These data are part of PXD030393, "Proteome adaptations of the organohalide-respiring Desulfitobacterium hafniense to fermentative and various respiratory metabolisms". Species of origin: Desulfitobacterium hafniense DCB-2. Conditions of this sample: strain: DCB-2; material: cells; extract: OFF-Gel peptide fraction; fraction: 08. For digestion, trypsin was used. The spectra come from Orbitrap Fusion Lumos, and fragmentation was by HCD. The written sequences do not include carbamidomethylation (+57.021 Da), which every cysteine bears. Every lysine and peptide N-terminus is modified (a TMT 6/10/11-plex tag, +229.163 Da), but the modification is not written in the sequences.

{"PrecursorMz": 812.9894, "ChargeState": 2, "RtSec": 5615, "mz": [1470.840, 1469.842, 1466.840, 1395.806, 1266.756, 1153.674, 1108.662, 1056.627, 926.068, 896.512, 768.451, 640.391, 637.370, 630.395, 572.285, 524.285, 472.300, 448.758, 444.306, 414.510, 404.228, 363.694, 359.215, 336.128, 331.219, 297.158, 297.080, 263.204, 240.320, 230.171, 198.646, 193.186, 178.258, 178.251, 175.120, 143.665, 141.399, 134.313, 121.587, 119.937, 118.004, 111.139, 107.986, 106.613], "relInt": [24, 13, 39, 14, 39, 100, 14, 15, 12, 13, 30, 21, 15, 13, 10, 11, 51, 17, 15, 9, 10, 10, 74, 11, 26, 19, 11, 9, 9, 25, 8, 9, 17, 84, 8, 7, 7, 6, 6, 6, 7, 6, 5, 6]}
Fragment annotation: 175.120 (y1); 404.228 (y4); 630.395 (y6); 1056.627 (y10); 1153.674 (y11); 1266.756 (y12); 359.215 (b1); 472.300 (b2); 640.391 (b4); 768.451 (b5); 896.512 (b6); 1108.662 (b8); 331.219 (a1); 444.306 (a2); 297.158 (int. PAQ); 524.285 (int. PAQQV); 637.370 (int. PAQQVL); 230.171 (whole tag)
Possible identities:
1. ELPAQQVLLATGR, probability 99%
Elemental formula: C69[13C]4H126N19[15N]O21 | Calculated monoisotopic mass: 1623.9511 Da | Explained intensity: 58% | From protein: Dihydrolipoyl dehydrogenase (Dhaf_4074, B8FT67) | Location: 257-269 | Protein's organism: Desulfitobacterium hafniense | Observed mass: 1623.964 Da | Order not shown by the fragments: A10-G12